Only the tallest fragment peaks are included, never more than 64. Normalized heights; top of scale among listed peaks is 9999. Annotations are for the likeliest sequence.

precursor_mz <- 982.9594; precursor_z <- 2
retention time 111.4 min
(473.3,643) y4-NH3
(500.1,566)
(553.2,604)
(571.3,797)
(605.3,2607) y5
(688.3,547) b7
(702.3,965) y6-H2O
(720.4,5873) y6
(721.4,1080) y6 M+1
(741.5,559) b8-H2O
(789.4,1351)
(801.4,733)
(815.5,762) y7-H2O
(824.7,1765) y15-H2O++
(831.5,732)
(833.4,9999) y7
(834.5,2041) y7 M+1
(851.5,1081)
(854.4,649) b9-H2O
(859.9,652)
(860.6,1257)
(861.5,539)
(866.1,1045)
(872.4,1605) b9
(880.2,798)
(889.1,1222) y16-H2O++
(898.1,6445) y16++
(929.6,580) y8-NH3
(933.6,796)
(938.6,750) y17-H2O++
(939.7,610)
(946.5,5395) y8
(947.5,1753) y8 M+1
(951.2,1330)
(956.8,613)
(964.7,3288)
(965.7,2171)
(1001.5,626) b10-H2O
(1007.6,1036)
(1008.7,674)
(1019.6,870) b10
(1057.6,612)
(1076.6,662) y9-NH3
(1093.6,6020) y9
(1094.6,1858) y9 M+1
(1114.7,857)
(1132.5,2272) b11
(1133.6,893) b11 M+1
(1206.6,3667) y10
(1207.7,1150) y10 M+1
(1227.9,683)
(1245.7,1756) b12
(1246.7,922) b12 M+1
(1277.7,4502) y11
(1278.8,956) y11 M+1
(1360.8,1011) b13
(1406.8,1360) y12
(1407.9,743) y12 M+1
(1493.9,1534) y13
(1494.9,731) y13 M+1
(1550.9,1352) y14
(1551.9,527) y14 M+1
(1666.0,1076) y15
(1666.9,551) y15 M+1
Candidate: AVEN[Deamidated]GSEALM[Oxidation]ILDDQTNK 95%
Modified residues: deamidation on N4 and oxidation on M10 | Share of listed intensity explained: 78% | Bonds covered: 12 of 17 | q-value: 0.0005 | Protein match: Disabled homolog 2 (DAB2, P98082) | Position in protein: 188-205 | Species: Homo sapiens | Residues the ladder does not order: A1-V2, D14-K18

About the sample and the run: The sample is from Homo sapiens. The sample: material: carotid atherosclerotic plaque tissue; clinical group: carotid atherosclerosis; method: SDS-PAGE in-gel tryptic digest, label-free LC-MS/MS; fraction: gel band 5. The sample was digested using trypsin. Precursor fragmentation: CID. Fragment tolerance: 0.5 m/z.